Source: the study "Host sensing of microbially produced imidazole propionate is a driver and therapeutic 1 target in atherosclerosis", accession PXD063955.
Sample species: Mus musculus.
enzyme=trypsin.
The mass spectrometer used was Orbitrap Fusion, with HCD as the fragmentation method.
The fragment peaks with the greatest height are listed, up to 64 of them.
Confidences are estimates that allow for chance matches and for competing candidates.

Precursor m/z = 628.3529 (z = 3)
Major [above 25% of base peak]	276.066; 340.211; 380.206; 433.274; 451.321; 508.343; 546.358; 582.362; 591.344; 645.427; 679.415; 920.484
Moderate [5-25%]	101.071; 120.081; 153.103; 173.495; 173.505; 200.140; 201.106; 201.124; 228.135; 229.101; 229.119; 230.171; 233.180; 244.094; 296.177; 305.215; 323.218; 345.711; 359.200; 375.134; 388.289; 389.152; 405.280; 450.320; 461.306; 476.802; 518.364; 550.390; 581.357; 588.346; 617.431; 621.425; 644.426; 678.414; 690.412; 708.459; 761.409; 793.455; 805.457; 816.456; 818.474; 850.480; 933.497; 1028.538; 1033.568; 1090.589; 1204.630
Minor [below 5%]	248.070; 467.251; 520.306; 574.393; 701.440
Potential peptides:
1. [TMTpro]-QLVC[Carbamidomethyl]DLGNPMK[TMTpro]	99%
Mods: a TMTpro tag on the N-terminus, carbamidomethylation on C4 and a TMTpro tag on K11
Calculated mass: 1882.0302 Da
Precursor mass error: +3.6 ppm
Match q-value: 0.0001
Source protein: Integrin alpha-5 (Itga5, P11688)
Organism: Mus musculus
Precursor neutral mass: 1882.037 Da
Annotation: 451.321 y1; 679.415 y3; 920.484 b5; 645.427 b3; 546.358 b2; 582.362 y2; 340.211 y3++; 433.274 b1; 276.066 int(C[Carbamidomethyl]D); 305.215 whole tag; 1090.589 b7; 805.457 b4; 1204.630 b8; 201.124 int(DL-CO); 1033.568 b6; 201.106 int(PM-CO); 850.480 y5; 518.364 a2; 229.119 int(DL); 617.431 a3; 405.280 a1; 389.152 int(C[Carbamidomethyl]DL); 229.101 int(PM); 793.455 y4; 101.071 imm. Q; 375.134 int(VC[Carbamidomethyl]D); 248.070 int(C[Carbamidomethyl]D-CO)